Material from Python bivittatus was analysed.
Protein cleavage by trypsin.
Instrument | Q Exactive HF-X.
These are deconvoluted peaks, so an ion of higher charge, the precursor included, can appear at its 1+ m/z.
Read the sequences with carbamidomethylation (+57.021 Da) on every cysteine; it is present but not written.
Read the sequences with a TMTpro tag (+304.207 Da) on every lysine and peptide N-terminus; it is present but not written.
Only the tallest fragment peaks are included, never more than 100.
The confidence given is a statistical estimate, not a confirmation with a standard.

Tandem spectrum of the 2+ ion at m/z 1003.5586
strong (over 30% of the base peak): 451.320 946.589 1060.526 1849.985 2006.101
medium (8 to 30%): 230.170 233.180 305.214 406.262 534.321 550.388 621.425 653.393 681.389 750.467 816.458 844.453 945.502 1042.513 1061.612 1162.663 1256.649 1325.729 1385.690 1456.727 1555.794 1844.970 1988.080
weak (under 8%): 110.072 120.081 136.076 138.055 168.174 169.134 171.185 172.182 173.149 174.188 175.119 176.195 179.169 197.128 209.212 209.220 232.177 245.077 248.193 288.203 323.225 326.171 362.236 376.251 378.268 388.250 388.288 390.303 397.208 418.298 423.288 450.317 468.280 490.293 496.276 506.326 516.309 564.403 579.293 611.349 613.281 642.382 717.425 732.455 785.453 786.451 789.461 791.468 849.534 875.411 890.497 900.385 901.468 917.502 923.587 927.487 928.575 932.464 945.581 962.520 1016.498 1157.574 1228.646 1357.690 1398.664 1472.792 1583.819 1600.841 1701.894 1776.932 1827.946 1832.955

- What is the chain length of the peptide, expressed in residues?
  A total of 12 residues.

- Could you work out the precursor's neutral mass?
  2005.103 Da, the result of (m/z minus 1.00728) times 2.

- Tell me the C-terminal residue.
  Lysine [K].

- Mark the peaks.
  {"y1+": 451.320, "y2+": 550.388, "y3+": 621.425, "y4+": 750.467, "y5+": 849.534, "y6+": 946.589, "y7+": 1061.612, "y8+": 1162.663, "y9+": 1325.729, "y10+": 1472.792, "y11+": 1600.841, "b1+": 406.262, "b2+": 534.321, "b3+": 681.389, "b4+": 844.453, "b5+": 945.502, "b6+": 1060.526, "b7+": 1157.574, "b8+": 1256.649, "b9+": 1385.690, "b10+": 1456.727, "b11+": 1555.794, "y4-H2O+": 732.455, "y6-H2O+": 928.575, "y11-NH3+": 1583.819, "b2-H2O+": 516.309, "b5-H2O+": 927.487, "b6-H2O+": 1042.513, "a1+": 378.268, "a2+": 506.326, "a3+": 653.393, "a4+": 816.458, "a5+": 917.502, "a8+": 1228.646, "a9+": 1357.690, "p+": 2006.101, "internal-PV-CO": 169.134, "internal-PV": 197.128, "internal-PVE": 326.171, "internal-PVEA": 397.208, "internal-PVEAV": 496.276, "imm F": 120.081, "imm Y": 136.076, "cleaved tag": 305.214}

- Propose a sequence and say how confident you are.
  TQFYTDPVEAVK - 99%

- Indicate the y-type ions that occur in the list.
  y1, y2, y3, y4, y5, y6, y7, y8, y9, y10 and y11.

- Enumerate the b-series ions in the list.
  b1, b2, b3, b4, b5, b6, b7, b8, b9, b10 and b11.

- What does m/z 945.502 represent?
  m/z 945.502 represents b5+, namely the first 5 residues (TQFYT), charge 1+.

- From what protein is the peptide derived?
  Succinyl-CoA:3-ketoacid-coenzyme A transferase (OXCT1, A0A9F2KWL1), residues 51 to 62.